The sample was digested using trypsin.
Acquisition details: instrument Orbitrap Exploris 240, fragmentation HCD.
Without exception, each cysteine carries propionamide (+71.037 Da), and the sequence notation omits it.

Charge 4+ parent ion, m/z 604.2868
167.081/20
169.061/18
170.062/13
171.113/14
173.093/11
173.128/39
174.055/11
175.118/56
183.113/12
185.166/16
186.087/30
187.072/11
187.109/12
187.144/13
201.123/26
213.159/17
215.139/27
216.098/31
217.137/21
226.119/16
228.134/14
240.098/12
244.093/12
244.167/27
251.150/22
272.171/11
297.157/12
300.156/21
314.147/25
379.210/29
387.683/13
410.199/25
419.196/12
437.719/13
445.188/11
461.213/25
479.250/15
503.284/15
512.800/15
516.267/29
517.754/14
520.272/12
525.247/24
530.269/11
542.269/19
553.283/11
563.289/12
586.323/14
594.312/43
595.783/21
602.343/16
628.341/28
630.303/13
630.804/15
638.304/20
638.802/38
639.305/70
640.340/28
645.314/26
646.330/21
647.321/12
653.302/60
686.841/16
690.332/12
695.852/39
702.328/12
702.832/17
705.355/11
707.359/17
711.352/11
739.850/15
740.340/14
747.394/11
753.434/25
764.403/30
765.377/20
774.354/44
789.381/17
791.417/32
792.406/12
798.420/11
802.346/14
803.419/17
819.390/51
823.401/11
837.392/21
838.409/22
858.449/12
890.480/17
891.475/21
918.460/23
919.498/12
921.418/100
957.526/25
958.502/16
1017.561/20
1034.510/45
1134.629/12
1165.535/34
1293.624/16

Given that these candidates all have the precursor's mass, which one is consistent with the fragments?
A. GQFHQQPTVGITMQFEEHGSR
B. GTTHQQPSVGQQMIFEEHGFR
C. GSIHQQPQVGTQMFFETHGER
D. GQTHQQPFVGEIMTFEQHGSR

Candidate B. b and y ions matched in the spectrum: 3 for A, 18 for B, 1 for C and 3 for D.

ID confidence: 0.99
Assignments:
mz,ion
921.42,y7
653.30,b6
175.12,y1
819.39,b8-H2O
1034.51,y8
774.35,y6
638.80,y10-NH3++
1165.54,y9
379.21,y3
516.27,y4
645.31,y5
314.15,int(GQQ)
410.20,b8-H2O++
461.21,y7++
525.25,b5
918.46,b9-H2O
837.39,b8
638.30,y10-H2O++
789.38,y13++
702.83,y11-NH3++
1293.62,y10
739.85,y12++
517.75,y8++
387.68,y6++
702.33,y11-H2O++
419.20,b8++
445.19,int(GQQM)